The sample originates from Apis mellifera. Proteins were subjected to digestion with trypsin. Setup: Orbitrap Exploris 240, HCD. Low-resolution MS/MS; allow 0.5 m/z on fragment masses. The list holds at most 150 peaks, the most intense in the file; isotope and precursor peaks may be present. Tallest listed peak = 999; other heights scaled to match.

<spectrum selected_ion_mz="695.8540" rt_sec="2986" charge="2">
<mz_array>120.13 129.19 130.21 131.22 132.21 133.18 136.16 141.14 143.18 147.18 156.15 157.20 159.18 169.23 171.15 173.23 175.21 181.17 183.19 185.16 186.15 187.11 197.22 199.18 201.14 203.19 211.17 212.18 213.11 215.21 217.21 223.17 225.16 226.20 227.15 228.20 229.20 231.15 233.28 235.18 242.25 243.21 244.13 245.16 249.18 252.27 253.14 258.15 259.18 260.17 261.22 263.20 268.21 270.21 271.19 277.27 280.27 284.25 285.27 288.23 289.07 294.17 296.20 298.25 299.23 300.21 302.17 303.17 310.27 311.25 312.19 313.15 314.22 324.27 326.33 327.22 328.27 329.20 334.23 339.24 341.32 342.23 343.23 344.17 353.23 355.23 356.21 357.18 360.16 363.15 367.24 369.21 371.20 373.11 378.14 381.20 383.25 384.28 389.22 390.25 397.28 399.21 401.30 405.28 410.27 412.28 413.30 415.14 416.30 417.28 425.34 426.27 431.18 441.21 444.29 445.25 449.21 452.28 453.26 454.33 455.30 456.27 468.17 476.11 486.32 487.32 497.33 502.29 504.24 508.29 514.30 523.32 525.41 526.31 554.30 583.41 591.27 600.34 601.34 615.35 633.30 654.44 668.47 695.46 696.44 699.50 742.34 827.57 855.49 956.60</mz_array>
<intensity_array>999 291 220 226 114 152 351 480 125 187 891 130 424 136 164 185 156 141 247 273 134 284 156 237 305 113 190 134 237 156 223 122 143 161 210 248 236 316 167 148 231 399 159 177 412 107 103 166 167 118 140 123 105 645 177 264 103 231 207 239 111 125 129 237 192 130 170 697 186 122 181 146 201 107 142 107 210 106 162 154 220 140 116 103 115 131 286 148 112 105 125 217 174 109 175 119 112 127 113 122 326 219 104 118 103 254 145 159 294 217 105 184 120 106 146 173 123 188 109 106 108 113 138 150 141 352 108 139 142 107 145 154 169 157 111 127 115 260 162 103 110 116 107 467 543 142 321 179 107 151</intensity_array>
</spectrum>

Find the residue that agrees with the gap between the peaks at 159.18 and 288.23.
Between the peaks lies a gap of 129.05, matching glutamate (E), for which the residue mass is 129.04.

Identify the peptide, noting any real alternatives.
GTEFEGAVIALFH
Certainty: 0.99

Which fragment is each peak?
- imm F, 120.13
- y1, 156.15
- y2, 303.17
- b3-H2O, 270.21
- b2-H2O, 141.14
- b2, 159.18
- y4, 487.32
- y3, 416.30
- y5, 600.34
- b3, 288.23
- a2, 131.22
- y8, 827.57
- y9, 956.60
- y6, 699.50

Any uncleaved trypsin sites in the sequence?
No.

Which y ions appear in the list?
y1, y2, y3, y4, y5, y6, y8 and y9.

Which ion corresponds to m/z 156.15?
The peak at m/z 156.15 is y1: the last residue (H), charge 1+.

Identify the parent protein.
Protein transport protein Sec61 subunit alpha (LOC725571, A0A7M7GU49), residues 206 to 218.